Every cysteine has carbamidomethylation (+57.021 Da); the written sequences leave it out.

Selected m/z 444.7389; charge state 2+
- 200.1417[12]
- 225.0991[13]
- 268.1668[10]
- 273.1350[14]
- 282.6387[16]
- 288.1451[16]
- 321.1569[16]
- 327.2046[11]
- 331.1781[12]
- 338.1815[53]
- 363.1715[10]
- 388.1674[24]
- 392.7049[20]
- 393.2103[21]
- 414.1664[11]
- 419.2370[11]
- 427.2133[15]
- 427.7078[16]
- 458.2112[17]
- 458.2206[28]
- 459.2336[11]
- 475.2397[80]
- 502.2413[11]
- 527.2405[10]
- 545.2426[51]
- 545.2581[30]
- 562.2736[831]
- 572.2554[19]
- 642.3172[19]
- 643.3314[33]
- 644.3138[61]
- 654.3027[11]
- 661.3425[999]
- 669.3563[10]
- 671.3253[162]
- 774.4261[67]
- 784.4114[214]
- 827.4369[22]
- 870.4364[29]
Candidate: NLVSHYR
Estimated confidence: near certain, 98%
Modifications: none
Elemental formula: C39H61N13O11
Calculated monoisotopic mass: 887.4613 Da
Intensity explained: 75%
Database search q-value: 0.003
From protein: T9SS C-terminal target domain-containing protein (D1632_13315, A0A3M7L9C6)
Protein positions: 144-150
Species: Chryseobacterium nematophagum
Peak annotations: y2 338.1815, y3 475.2397, y4 562.2736, y5 661.3425, y5++ 331.1781, y6 774.4261, b3 327.2046, y2-NH3 321.1569, y3-NH3 458.2112, y4-NH3 545.2426, y5-H2O 643.3314, y5-NH3 644.3138, a2 200.1417, internal SH 225.0991

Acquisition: The sample was obtained from Chryseobacterium nematophagum. The sample: material: culture supernatant (secreted proteins); genotype: wild type; time: overnight culture; extract: TCA precipitation. For digestion, trypsin was used. For these measurements the instrument was timsTOF HT.